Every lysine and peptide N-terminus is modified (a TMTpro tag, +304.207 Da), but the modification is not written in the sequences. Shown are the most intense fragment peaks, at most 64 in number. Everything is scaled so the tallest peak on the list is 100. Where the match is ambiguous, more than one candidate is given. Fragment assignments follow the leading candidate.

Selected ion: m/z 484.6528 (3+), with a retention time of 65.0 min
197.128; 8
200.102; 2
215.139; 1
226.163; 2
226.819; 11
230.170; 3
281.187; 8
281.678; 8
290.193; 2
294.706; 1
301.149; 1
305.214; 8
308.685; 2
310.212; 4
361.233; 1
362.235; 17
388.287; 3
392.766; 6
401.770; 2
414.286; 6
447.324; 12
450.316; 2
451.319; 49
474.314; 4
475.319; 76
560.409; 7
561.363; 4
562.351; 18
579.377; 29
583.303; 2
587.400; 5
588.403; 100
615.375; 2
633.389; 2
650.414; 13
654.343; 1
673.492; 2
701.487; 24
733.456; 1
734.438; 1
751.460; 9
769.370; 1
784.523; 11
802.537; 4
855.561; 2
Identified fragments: 588.403 [b3], 475.319 [b2], 451.319 [y1], 579.377 [y2], 701.487 [b4], 562.351 [y2-NH3], 362.235 [b1], 650.414 [y3], 447.324 [a2], 784.523 [b5-H2O], 751.460 [y4], 197.128 [int LT-H2O], 281.678 [y2-NH3(2+)], 305.214 [tag ion], 560.409 [a3], 561.363 [y2-H2O], 802.537 [b5], 200.102 [int AQ], 290.193 [y2(2+)], 226.163 [y1(2+)], 673.492 [a4], 855.561 [b6-H2O], 633.389 [y3-NH3], 734.438 [y4-NH3], 215.139 [int LT], 301.149 [int TAQ], 733.456 [y4-H2O]
First choice: GIILTAQK
Confidence in the match: high
Modifications: only the fixed ones; Monoisotopic mass: 1450.9368 Da; Precursor error: -0.2 ppm; Matched intensity: 86%; Bonds covered: 7 of 7; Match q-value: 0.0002; Source protein: Diadenylate cyclase (dacA, A0A150WE78); Species: Bdellovibrio bacteriovorus; Observed mass: 1450.937 Da; Order not shown by the fragments: none

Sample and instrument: The sample was sourced from Bdellovibrio bacteriovorus HD100. Sample conditions: strain: HD100 and K-12 MG1655; material: cell pellet; genotype: wild type; medium: Ca/HEPES buffer. The proteins underwent trypsin digestion. The instrument used was Orbitrap Fusion Lumos.